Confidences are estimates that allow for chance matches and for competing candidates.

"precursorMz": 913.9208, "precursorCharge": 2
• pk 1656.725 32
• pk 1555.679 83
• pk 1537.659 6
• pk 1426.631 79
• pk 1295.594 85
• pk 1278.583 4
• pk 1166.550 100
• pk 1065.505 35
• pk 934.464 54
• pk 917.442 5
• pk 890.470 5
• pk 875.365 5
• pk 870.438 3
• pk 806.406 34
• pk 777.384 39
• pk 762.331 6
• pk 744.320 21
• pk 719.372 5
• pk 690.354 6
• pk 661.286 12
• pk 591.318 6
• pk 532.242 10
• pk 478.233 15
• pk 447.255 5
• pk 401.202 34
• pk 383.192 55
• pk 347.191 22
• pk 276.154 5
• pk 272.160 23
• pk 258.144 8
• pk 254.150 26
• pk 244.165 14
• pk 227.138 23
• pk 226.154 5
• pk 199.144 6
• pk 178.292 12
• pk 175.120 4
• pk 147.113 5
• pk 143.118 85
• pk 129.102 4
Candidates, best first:
- [Carbamidomethyl]-LTEMETMQSQLMAEK (confidence 80%)
Annotation: 129.10: y1-H2O; 143.12: a1; 147.11: y1; 244.17: a2; 254.15: b2-H2O; 258.14: y2-H2O; 272.16: b2; 276.15: y2; 347.19: y3; 383.19: b3-H2O; 401.20: b3; 478.23: y4; 532.24: b4; 591.32: y5; 661.29: b5; 719.37: y6; 744.32: b6-H2O; 762.33: b6; 806.41: y7; 875.37: b7-H2O; 917.44: y8-NH3; 934.46: y8; 1065.51: y9; 1166.55: y10; 1295.59: y11; 1426.63: y12; 1537.66: y13-H2O; 1555.68: y13; 1656.73: y14

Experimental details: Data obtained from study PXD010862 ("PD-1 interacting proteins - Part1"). Sample from Mus musculus. The protease used was trypsin. Acquisition instrument: Orbitrap Fusion Lumos. The peak lists were processed by MaxQuant, which moves fragments of known charge to their 1+ m/z.